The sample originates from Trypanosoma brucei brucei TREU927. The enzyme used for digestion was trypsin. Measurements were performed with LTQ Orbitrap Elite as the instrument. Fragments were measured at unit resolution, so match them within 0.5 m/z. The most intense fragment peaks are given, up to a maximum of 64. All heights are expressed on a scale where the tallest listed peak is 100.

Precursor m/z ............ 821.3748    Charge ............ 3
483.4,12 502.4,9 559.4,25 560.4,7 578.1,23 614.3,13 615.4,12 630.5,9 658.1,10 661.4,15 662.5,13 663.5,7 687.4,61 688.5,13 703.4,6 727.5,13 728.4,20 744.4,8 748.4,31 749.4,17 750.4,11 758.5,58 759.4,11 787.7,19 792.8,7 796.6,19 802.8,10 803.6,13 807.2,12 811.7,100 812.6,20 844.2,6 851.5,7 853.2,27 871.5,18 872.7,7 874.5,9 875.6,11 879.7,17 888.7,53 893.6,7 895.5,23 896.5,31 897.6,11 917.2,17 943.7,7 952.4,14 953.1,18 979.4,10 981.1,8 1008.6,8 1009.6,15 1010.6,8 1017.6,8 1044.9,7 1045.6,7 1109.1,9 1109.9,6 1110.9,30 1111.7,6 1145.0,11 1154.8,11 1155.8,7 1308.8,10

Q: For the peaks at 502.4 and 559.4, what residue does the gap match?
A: For a gap of 57.0, the match is glycine (G), with residue mass 57.0.

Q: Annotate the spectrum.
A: y4 = 502.4 | y5 = 559.4 | y5+i = 560.4 | y11^2 = 578.1 | y6 = 630.5 | y12^2 = 658.1 | y7 = 687.4 | y7+i = 688.5 | b12^2 = 703.4 | y8 = 758.5 | y8+i = 759.4 | b13^2 = 796.6 | b14^2 = 853.2 | y9 = 871.5 | y9+i = 872.7 | b15-H2O^2 = 879.7 | b15^2 = 888.7 | b16^2 = 917.2 | b17-H2O^2 = 943.7 | b17^2 = 952.4 | b18^2 = 981.1 | b9 = 1017.6 | b19^2 = 1044.9 | b20^2 = 1109.1 | y11 = 1154.8 | y11+i = 1155.8 | b11 = 1308.8

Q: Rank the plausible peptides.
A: SLHMQAEGYMC(+57.02)PWLAGAGQQAR
Estimated confidence: 0.99

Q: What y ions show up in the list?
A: y4, y5, y6, y7, y8, y9, y11 and y12.

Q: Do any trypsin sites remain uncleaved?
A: The peptide contains none.

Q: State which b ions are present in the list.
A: b9, b11, b12, b13, b14, b15, b16, b17, b18, b19 and b20.